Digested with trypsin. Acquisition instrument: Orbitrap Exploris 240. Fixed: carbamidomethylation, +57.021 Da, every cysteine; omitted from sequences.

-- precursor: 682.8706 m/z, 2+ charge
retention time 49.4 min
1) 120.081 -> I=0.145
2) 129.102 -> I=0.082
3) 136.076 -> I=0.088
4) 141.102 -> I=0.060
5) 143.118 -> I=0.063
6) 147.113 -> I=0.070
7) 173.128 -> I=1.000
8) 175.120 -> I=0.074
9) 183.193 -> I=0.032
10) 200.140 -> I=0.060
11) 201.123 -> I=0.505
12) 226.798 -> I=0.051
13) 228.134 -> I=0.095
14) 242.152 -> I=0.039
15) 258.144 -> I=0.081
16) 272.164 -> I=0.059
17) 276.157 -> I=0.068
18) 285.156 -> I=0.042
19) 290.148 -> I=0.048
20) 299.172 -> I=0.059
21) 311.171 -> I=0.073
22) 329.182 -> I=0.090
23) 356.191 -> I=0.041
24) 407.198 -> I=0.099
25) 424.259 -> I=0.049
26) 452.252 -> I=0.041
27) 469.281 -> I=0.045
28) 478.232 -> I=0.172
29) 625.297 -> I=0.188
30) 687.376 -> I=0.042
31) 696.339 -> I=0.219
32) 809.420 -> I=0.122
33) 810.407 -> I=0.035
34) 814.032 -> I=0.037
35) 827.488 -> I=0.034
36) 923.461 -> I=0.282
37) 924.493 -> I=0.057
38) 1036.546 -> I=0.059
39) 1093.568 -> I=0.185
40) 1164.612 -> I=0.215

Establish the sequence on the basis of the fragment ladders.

The neutral mass of the precursor (m/z 682.8706, 2+) is 1363.727 Da.

We read the y series from the C-terminus, starting from water plus a proton (19.018):
y1 147.113: +128.095 = K
y2 276.157: +129.044 = E
y3 407.198: +131.041 = M
y4 478.232: +71.034 = A
y5 625.297: +147.065 = F
y6 696.339: +71.042 = A
y7 809.420: +113.081 = L/I
y8 923.461: +114.041 = N
y9 1036.546: +113.085 = L/I
y10 1093.568: +57.022 = G
y11 1164.612: +71.044 = A
Subtracting the last y ion from MH+: 200.12 = a gap that fits L/I + S, or T + V (order open)

b ions, from the N-terminus, starting at a proton (1.007):
b2 201.123: +200.116 = a gap that fits L/I + S, or T + V (order open)
b3 272.164: +71.041 = A
b4 329.182: +57.018 = G

Combined: [200.116]AGLNLAFAMEK. These steps give only the mass of each gap. Mass does not tell L from I, so L stands for either.

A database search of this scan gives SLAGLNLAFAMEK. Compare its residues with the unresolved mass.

SL weighs 200.116, for the gap of 200.116.
The whole peptide comes to 1363.717 Da, against 1363.727 measured.

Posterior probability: 0.99
Fragment annotation: 120.081 [imm(F)], 129.102 [y1-H2O], 147.113 [y1], 173.128 [a2], 200.140 [internal LN-CO], 201.123 [b2], 228.134 [internal LN], 258.144 [y2-H2O], 272.164 [b3], 276.157 [y2], 285.156 [internal GLN], 290.148 [internal AFA], 299.172 [internal NLA], 311.171 [b4-H2O], 329.182 [b4], 356.191 [internal AGLN], 407.198 [y3], 424.259 [b5-H2O], 478.232 [y4], 625.297 [y5], 696.339 [y6], 809.420 [y7], 923.461 [y8], 1036.546 [y9], 1093.568 [y10], 1164.612 [y11]